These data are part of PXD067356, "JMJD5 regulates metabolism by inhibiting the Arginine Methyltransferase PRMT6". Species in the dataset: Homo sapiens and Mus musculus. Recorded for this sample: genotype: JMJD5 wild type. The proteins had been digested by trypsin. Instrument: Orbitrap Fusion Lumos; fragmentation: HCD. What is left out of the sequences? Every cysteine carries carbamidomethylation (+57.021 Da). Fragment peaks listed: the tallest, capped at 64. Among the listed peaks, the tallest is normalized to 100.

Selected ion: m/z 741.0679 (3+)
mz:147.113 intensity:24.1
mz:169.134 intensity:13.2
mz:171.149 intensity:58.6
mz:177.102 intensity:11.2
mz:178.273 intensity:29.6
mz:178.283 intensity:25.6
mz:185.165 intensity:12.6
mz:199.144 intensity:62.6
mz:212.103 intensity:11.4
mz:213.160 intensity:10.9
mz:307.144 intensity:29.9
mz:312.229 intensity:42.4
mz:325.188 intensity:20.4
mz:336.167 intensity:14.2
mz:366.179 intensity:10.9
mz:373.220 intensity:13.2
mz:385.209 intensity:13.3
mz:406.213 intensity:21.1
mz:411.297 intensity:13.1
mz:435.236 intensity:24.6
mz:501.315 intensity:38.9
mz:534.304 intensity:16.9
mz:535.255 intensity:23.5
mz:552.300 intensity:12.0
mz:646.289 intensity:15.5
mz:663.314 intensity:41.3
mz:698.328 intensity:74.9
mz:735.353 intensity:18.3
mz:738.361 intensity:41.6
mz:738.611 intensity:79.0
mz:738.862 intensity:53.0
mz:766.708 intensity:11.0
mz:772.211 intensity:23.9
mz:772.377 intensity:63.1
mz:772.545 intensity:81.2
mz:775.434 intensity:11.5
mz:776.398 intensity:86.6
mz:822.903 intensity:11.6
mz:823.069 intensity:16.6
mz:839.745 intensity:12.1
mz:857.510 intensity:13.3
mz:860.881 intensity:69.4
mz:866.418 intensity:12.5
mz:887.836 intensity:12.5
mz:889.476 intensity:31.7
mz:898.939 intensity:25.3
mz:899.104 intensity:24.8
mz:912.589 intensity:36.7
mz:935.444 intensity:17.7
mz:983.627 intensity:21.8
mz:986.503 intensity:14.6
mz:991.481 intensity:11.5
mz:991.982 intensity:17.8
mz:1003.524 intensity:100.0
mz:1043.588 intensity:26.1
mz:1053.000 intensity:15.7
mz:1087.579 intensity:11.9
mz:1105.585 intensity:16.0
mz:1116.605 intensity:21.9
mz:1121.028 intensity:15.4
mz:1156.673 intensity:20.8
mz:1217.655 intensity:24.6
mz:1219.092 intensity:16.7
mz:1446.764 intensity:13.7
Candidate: VVLVSNYTQTLNILQEVCK, 0.99
Modifications: only the fixed ones; Molecular formula: C98H165N25O31S; Explained intensity: 37%; Organism: Homo sapiens; Neutral mass: 2220.182 Da; Order not fixed by the main ion series: S5-Y7, T8-Q9
Matched peaks: y1 147.113 | a2 171.149 | b2 199.144 | y2 307.144 | b3 312.229 | y3 406.213 | b4 411.297 | y4 535.255 | y5-NH3 646.289 | y5 663.314 | b7 775.434 | y6 776.398 | y7 889.476 | y8-NH3 986.503 | y8 1003.524 | b10-H2O 1087.579 | b10 1105.585 | y9 1116.605 | y10 1217.655 | y12 1446.764